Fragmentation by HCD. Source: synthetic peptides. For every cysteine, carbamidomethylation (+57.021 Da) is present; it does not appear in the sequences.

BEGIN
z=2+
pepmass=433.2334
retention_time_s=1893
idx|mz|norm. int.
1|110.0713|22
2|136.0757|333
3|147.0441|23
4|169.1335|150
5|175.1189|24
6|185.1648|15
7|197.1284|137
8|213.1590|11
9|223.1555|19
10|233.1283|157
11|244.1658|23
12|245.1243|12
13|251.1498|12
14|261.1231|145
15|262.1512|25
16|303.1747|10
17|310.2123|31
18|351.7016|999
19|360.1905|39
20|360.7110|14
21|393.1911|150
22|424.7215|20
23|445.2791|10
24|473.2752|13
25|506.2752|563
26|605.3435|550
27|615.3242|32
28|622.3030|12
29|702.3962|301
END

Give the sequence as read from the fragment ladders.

At charge 2+, a precursor m/z of 433.2334 gives a neutral mass of 864.452 Da.

Stepping through the y ions from the C-terminus, beginning from water plus a proton (19.018):
y1 175.1189: +156.1011 = R
y2 262.1512: +87.0323 = S
y3 393.1911: +131.0399 = M
y4 506.2752: +113.0841 = L/I
y5 605.3435: +99.0683 = V
y6 702.3962: +97.0527 = P
From the last y ion to the whole peptide (MH+): 163.06 = Y

Stepping through the b ions from the N-terminus, beginning from a proton (1.007):
b2 261.1231: +260.1158 = a gap that fits L/I + M(+15.99), or P + Y (order open)
b3 360.1905: +99.0674 = V
b4 473.2752: +113.0847 = L/I
Subtract the last b ion from the whole peptide (MH+, less water): 374.17 = a gap of unknown composition

Record: peptide YPVLMSR, matched; mass 864.453 Da, calculated. The ladders do not distinguish L from I.

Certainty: 0.99
Matched peaks:
ion	m/z
y1	175.1189
y2	262.1512
y3	393.1911
y4	506.2752
y5	605.3435
y5^2	303.1747
y6	702.3962
y6^2	351.7016
b2	261.1231
b3	360.1905
b4	473.2752
y2-NH3	245.1243
a2	233.1283
a4	445.2791
p-NH3^2	424.7215
internal PV-CO	169.1335
internal VL-CO	185.1648
internal PV	197.1284
internal VL	213.1590
internal PVL	310.2123
Imm-Y	136.0757